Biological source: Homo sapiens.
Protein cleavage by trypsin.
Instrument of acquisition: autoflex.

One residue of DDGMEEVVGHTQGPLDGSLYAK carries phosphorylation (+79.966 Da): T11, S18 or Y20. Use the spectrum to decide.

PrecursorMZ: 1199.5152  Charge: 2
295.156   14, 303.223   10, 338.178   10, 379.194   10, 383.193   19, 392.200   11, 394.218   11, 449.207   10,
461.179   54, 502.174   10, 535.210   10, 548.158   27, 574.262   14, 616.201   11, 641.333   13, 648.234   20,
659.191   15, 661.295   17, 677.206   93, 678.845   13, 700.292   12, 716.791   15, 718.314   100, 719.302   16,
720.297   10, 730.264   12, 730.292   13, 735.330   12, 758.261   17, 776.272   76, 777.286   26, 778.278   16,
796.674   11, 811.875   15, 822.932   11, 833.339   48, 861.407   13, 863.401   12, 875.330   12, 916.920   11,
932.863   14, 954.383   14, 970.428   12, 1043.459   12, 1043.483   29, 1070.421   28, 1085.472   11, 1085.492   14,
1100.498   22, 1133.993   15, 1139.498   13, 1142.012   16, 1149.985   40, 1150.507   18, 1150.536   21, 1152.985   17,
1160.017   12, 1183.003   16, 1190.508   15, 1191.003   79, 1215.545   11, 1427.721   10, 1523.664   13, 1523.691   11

The modification sits at Y20, so the peptide is DDGMEEVVGHTQGPLDGSLY(+79.97)AK. It is Y20, and not S18, that fits y3 at 461.179 and y4 at 574.262. Take y3 at 461.179, y6 at 718.314 and y7 at 833.339: this evidence fits Y20 and not T11.

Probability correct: 99%
Peak labels: internal GPLD (383.193), y3 (461.179), b5 (548.158), y4 (574.262), b6-H2O (659.191), y5 (661.295), b6 (677.206), y6 (718.314), b7-H2O (758.261), b7 (776.272), y15^2 (811.875), y7 (833.339), y16^2 (861.407), b8 (875.330), y17-H2O^2 (916.920), y9 (1043.483), y10 (1100.498), y21^2 (1142.012), precursor-H3PO4^2 (1150.536), precursor-H2O^2 (1190.508), precursor-NH3^2 (1191.003), y14 (1523.691)